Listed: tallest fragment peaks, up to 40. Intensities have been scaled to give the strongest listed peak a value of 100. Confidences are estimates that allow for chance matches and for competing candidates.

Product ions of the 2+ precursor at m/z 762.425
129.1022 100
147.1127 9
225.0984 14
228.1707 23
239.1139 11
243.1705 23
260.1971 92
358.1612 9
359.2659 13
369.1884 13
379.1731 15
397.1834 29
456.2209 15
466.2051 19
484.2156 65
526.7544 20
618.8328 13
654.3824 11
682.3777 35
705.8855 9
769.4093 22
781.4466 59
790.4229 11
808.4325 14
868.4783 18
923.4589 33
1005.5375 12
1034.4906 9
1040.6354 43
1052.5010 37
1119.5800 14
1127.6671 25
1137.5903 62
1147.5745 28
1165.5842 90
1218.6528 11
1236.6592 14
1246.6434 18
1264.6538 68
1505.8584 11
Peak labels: 260.20 -> y2; 1165.58 -> b11; 1264.65 -> b12; 484.22 -> b5; 1137.59 -> a11; 1040.64 -> y9; 1052.50 -> b10; 682.38 -> int. PKVDEL; 923.46 -> b9; 397.18 -> b4; 1147.57 -> b11-H2O; 1127.67 -> y10; 243.17 -> y2-NH3; 228.17 -> int. KV; 526.75 -> b10++; 466.21 -> b5-H2O; 1246.64 -> b12-H2O; 379.17 -> b4-H2O; 456.22 -> a5; 1236.66 -> a12; 808.43 -> b8; 225.10 -> int. HS; 369.19 -> a4; 359.27 -> y3; 239.11 -> int. TH; 790.42 -> b8-H2O; 358.16 -> int. DEL; 1034.49 -> b10-H2O
Possible sequences:
#1 SATHSPKVDELVKL, probability 99%
Mods: none | Formula: C67H114N18O22 | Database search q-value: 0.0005 | Protein match: ATP-dependent RNA helicase (B0511.6, O61815) | Residues: 253-266 | Protein's organism: Caenorhabditis elegans | Measured neutral mass: 1522.835 Da | Residues whose order the peaks leave open: S1-H4, P6-V8, K13-L14

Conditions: Source organism: Caenorhabditis elegans. Proteins were cut into peptides with chymotrypsin.